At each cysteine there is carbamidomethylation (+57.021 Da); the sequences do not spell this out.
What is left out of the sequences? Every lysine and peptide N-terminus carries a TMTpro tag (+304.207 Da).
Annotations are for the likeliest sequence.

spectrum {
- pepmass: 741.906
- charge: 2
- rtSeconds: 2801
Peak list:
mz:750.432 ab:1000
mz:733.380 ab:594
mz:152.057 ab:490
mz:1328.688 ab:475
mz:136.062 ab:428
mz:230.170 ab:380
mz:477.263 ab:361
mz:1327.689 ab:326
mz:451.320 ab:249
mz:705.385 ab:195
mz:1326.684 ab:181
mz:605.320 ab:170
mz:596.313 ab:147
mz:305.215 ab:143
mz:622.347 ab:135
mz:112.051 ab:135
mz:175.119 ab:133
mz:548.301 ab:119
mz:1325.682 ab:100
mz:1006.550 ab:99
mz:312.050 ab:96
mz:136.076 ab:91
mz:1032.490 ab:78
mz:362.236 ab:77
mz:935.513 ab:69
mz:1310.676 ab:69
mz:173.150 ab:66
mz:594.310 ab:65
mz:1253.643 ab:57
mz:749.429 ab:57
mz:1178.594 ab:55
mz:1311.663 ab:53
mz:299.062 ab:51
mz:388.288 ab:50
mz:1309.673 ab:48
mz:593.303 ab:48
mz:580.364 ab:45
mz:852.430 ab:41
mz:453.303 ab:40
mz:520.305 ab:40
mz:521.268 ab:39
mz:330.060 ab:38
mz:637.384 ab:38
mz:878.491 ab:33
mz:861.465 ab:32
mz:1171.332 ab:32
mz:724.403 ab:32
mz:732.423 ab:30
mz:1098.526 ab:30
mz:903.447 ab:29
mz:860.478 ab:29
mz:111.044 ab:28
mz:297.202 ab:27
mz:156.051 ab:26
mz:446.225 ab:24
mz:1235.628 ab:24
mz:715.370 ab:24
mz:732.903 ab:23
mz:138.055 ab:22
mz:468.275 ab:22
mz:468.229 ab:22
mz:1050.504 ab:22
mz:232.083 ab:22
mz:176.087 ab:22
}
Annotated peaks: y1 at 451.320; y2 at 580.364; y3 at 637.384; y4 at 750.432; y5 at 878.491; y6 at 935.513; y7 at 1006.550; b1 at 362.236; b2 at 477.263; b3 at 548.301; b4 at 605.320; b5 at 733.380; b7 at 903.447; b8 at 1032.490; y4-H2O at 732.423; y5-H2O at 860.478; y5-NH3 at 861.465; b5-H2O at 715.370; a3 at 520.305; a5 at 705.385; prec-H2O^2+ at 732.903; tag ion at 305.215
Match: GDAGQP(ox)GEK, good
Modified residues: oxidation on P6
Calculated monoisotopic mass: 1481.7971 Da
Cleavages seen: 8 of 8
From protein: Collagen alpha-1(III) chain (COL3A1, P02461)
Protein positions: 924-932
Organism: Homo sapiens
Stretches of unproven order: none

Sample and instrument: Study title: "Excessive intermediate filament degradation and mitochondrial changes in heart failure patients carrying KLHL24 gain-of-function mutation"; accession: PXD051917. Taxon: Homo sapiens. The peptides come from proteins digested with trypsin. The mass spectrometer used was Orbitrap Exploris 480, with HCD as the fragmentation method.